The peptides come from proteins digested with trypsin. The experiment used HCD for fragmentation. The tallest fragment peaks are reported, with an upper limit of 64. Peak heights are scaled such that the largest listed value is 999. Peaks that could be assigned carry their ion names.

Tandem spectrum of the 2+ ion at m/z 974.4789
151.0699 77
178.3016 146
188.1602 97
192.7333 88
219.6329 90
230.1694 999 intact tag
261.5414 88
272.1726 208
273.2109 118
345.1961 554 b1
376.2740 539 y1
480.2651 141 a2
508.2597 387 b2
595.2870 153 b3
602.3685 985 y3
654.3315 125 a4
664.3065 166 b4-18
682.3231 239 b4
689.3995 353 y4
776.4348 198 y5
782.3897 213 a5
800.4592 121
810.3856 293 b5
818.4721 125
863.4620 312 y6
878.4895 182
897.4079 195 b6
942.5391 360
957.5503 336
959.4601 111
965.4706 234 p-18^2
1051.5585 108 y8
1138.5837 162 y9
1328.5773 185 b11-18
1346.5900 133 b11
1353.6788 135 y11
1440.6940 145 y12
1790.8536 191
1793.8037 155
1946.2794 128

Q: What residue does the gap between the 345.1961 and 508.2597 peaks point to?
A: The gap equals 163.0636 and corresponds to tyrosine (Y), which has a residue mass of 163.0633.

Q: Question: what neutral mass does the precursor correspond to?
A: By the relation M = (m/z − 1.00728) × 2, M is 1946.943 Da.

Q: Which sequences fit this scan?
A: {"(+229.16)-DYSSQSSTSSSPEK(+229.16)": 0.99}

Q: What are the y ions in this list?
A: y1, y3, y4, y5, y6, y8, y9, y11 and y12.

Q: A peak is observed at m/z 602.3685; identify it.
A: At m/z 602.3685 the ion is y3, which denotes the last 3 residues (PEK), charge 1+.

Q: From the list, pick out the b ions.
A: b1, b2, b3, b4, b5, b6 and b11.